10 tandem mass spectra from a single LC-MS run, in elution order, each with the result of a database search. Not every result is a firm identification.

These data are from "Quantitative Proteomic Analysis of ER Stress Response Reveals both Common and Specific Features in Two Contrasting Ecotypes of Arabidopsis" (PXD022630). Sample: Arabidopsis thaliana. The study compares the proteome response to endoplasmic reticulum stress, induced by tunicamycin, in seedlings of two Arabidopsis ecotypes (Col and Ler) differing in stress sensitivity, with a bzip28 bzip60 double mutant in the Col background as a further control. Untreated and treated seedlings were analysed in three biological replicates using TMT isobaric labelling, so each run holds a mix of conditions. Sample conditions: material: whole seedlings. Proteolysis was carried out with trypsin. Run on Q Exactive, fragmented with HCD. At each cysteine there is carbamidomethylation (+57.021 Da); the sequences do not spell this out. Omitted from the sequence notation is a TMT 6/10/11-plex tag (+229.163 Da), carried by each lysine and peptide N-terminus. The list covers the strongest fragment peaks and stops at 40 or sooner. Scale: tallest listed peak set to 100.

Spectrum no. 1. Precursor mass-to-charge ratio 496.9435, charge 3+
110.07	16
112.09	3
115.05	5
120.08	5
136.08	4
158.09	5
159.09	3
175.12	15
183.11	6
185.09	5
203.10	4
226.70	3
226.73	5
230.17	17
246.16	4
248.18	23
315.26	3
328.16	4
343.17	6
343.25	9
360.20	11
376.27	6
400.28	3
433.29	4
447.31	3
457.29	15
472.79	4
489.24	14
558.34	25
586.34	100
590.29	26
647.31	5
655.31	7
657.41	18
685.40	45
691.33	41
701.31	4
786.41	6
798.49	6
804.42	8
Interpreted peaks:
175.12	y1 +R
246.16	y2 +A
360.20	y3 +N
489.24	y4 +E
590.29	y5 +T
691.33	y6 +T
804.42	y7 +L
343.25	b1 +L
400.28	b2 +G
457.29	b3 +G
586.34	b4 +E
685.40	b5 +V
798.49	b6 +L
158.09	y1-17
343.17	y3-17
786.41	y7-18
315.26	a1
558.34	a4
657.41	a5
115.05	int(GG)
185.09	int(TT-18)
203.10	int(TT)
112.09	imm. R-17
230.17	intact tag
Interpretation: LGGEVLTTENAR, confident, 99%
Modifications: only the fixed ones; Bonds covered: 11 of 11; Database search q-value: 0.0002

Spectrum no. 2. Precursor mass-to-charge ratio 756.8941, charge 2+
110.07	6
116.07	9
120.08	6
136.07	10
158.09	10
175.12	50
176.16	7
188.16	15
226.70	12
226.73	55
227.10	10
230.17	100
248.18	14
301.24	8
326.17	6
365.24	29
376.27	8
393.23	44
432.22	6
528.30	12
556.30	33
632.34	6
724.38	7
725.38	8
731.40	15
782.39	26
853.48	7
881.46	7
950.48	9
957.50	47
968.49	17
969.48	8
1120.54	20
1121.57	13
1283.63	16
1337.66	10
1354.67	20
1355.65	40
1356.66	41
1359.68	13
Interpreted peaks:
175.12	y1 +R
432.22	y3 +QE
632.34	y5 +SL
731.40	y6 +V
957.50	y8 +PE
1120.54	y9 +Y
393.23	b1 +Y
556.30	b2 +Y
782.39	b4 +PE
881.46	b5 +V
968.49	b6 +S
158.09	y1-17
950.48	b6-18
365.24	a1
528.30	a2
227.10	int(PE)
326.17	int(PEV)
136.07	imm. Y
230.17	intact tag
969.48	b6 isotope
Interpretation: YYPEVSLQER, confident, 99%
Modifications: only the fixed ones; Bonds covered: 7 of 9; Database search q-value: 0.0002

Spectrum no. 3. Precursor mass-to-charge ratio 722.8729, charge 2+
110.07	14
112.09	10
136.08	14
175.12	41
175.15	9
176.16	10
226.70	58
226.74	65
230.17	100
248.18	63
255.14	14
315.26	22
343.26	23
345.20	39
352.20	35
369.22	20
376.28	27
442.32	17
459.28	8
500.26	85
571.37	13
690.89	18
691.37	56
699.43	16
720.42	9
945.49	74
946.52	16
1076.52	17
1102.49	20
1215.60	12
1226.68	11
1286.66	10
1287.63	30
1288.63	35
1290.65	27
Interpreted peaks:
175.12	y1 +R
369.22	y3 +PP
500.26	y4 +M
1102.49	y9
343.26	b1 +I
442.32	b2 +V
571.37	b3 +E
699.43	b4 +Q
945.49	b6 +MD
1076.52	b7 +M
255.14	y2-17
352.20	y3-17
315.26	a1
112.09	imm. R-17
230.17	intact tag
Interpretation: IVEQMDMPPR, confident, 99%
Modifications: only the fixed ones; Bonds covered: 7 of 9; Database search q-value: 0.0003

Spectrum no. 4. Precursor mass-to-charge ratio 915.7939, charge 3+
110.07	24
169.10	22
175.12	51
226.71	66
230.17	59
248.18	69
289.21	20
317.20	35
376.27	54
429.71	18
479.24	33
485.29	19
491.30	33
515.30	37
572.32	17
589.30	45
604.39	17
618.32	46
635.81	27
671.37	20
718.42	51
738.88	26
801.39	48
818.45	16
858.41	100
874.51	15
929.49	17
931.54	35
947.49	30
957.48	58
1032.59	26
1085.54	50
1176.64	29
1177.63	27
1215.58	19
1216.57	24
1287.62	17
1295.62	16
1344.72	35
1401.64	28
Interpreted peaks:
376.27	y1 +K
491.30	y2 +D
604.39	y3 +L
718.42	y4 +N
874.51	y6 +GV
931.54	y7 +G
1032.59	y8 +T
1176.64	y10 +GS
1344.72	y12 +PA
515.30	b3 +DVA
572.32	b4 +G
801.39	b7 +GGD
858.41	b8 +G
957.48	b9 +V
1085.54	b10 +Q
1216.57	b11 +M
1287.62	b12 +A
1401.64	b13 +N
317.20	a1
929.49	a9
169.10	int(PA)
230.17	intact tag
1177.63	y10 isotope
Interpretation: DVAGGGDGVQMANPAGSTGGVNLDK, confident, 99%
Modifications: only the fixed ones; Bonds covered: 17 of 24; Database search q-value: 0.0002; Protein's organism: Arabidopsis thaliana

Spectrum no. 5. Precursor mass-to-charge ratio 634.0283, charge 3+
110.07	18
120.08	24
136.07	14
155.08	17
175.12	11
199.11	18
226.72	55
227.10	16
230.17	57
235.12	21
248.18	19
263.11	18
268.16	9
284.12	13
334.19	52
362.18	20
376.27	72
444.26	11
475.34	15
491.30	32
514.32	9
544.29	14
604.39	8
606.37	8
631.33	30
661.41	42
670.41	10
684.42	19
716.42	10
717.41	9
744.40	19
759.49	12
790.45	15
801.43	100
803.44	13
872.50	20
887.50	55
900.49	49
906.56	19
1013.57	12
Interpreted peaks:
376.27	y1 +K
491.30	y2 +D
604.39	y3 +I
661.41	y4 +G
790.45	y5 +E
887.50	y6 +P
444.26	y6^2+
544.29	b3 +EGQ
631.33	b4 +S
744.40	b5 +I
801.43	b6 +G
900.49	b7 +V
1013.57	b8 +I
716.42	a5
872.50	a7
199.11	int(PE-28)
227.10	int(PE)
284.12	int(PEG)
230.17	intact tag
Interpretation: EGQSIGVIPEGIDK, confident, 99%
Modifications: only the fixed ones; Bonds covered: 11 of 13; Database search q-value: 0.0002

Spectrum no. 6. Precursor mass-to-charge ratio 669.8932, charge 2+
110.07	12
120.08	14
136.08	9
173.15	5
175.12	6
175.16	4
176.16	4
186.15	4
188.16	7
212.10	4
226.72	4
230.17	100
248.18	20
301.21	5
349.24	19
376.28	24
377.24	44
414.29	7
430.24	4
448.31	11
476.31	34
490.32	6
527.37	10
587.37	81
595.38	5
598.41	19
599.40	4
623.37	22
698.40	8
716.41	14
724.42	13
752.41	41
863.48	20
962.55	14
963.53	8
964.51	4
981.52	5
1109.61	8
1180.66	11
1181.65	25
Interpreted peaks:
376.28	y1 +K
490.32	y2 +N
587.37	y3 +P
716.41	y4 +E
863.48	y5 +F
962.55	y6 +V
377.24	b1 +F
476.31	b2 +V
623.37	b3 +F
752.41	b4 +E
698.40	y4-18
349.24	a1
448.31	a2
595.38	a3
724.42	a4
212.10	int(PN)
120.08	imm. F
230.17	intact tag
Interpretation: FVFEPNK, confident, 99%
Modifications: only the fixed ones; Bonds covered: 6 of 6; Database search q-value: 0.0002

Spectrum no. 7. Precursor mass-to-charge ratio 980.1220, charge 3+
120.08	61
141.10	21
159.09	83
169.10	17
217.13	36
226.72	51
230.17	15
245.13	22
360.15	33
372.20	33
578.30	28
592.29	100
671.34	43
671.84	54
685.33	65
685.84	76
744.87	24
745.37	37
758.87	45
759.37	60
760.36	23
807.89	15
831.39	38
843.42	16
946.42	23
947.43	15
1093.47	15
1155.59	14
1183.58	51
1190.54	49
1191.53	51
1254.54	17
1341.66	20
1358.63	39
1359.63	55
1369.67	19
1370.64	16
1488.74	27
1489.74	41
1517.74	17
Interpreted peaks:
1254.54	y11
1183.58	b9
592.29	b9^2+
1369.67	b10 +W
685.33	b10^2+
758.87	b11^2+ +F
372.20	y3-64
360.15	y6-18^2+
760.36	y7-64
831.39	y8-64
946.42	y9-64
1190.54	y11-64
1358.63	y13-64
1155.59	a9
1341.66	a10
120.08	imm. F
159.09	imm. W
230.17	intact tag
685.84	b10^2+ isotope
759.37	b11^2+ isotope
947.43	y9-64 isotope
1191.53	y11-64 isotope
1359.63	y13-64 isotope
Interpretation: DRPNPSTGEWFPAPFDASSVDNM[+15.9949]R, possible, 60%

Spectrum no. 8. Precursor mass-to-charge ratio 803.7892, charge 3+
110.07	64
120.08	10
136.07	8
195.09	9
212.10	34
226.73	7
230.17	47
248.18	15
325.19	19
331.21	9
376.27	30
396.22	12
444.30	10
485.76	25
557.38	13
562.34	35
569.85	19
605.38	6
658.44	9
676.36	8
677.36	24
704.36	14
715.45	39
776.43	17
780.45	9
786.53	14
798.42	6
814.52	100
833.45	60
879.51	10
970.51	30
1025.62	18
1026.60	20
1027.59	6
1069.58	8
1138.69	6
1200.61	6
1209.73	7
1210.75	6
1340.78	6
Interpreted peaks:
376.27	y1 +K
562.34	y3 +GE
677.36	y4 +D
776.43	y5 +V
833.45	y6 +G
970.51	y7 +H
485.76	y7^2+
1069.58	y8 +V
1200.61	y9 +M
798.42	y13^2+
331.21	b1 +T
444.30	b2 +L
557.38	b3 +L
658.44	b4 +T
715.45	b5 +G
814.52	b6 +V
1025.62	b8 +PN
1138.69	b9 +L
1209.73	b10 +A
1340.78	b11 +M
780.45	b13-17^2+
786.53	a6
195.09	int(HG)
212.10	int(PN)
325.19	int(PNL)
396.22	int(PNLA)
110.07	imm. H
230.17	intact tag
1210.75	b10 isotope
Interpretation: TLLTGVPNLAMVHGVDGEK, confident, 99%
Modifications: only the fixed ones; Bonds covered: 16 of 18; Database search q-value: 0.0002

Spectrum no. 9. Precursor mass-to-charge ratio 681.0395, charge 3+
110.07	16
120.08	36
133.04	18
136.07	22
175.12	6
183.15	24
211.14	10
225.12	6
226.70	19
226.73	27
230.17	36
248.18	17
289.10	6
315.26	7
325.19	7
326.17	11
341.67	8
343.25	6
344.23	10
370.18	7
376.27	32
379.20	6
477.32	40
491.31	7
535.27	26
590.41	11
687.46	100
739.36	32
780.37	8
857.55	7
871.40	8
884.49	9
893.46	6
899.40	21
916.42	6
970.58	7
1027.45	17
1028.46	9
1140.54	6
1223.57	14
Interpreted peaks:
376.27	y1 +K
477.32	y2 +T
590.41	y3 +I
687.46	y4 +P
344.23	y4^2+
535.27	b3 +SSM
739.36	b5 +FG
899.40	b6 +C
1027.45	b7 +Q
1140.54	b8 +L
1223.57	b9-18
871.40	a6
183.15	int(IP-28)
211.14	int(IP)
289.10	int(CQ)
120.08	imm. F
133.04	imm. C(cam)
230.17	intact tag
1028.46	b7 isotope
Interpretation: SSMFGCQLTIPITK, probable, 90%
Modifications: only the fixed ones; Bonds covered: 9 of 13; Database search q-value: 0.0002

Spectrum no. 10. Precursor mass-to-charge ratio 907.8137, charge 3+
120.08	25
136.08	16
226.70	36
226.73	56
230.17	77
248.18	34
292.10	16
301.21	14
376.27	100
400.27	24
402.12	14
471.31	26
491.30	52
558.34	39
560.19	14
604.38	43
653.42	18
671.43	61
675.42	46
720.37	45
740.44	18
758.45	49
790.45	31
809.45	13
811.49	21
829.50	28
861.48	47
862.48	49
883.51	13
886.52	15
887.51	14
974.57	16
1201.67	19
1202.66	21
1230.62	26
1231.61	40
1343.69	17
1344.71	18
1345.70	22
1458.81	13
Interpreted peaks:
376.27	y1 +K
491.30	y2 +D
604.38	y3 +I
675.42	y4 +A
790.45	y5 +D
861.48	y6 +A
974.57	y7 +I
301.21	b1 +A
400.27	b2 +V
471.31	b3 +A
558.34	b4 +S
671.43	b5 +I
758.45	b6 +S
829.50	b7 +A
886.52	b8 +G
1230.62	b11 +NDD
1343.69	b12 +L
1201.67	y10-64
653.42	b5-18
740.44	b6-18
811.49	b7-18
292.10	int(GSM[+15.9949])
402.12	int(GNDD)
230.17	intact tag
862.48	y6 isotope
887.51	b8 isotope
1202.66	y10-64 isotope
1344.71	b12 isotope
1345.70	b12 2nd isotope
Interpretation: AVASISAGNDDLIGSM[+15.9949]IADAIDK, confident, 99%
Modifications: oxidation on M16; Bonds covered: 17 of 22; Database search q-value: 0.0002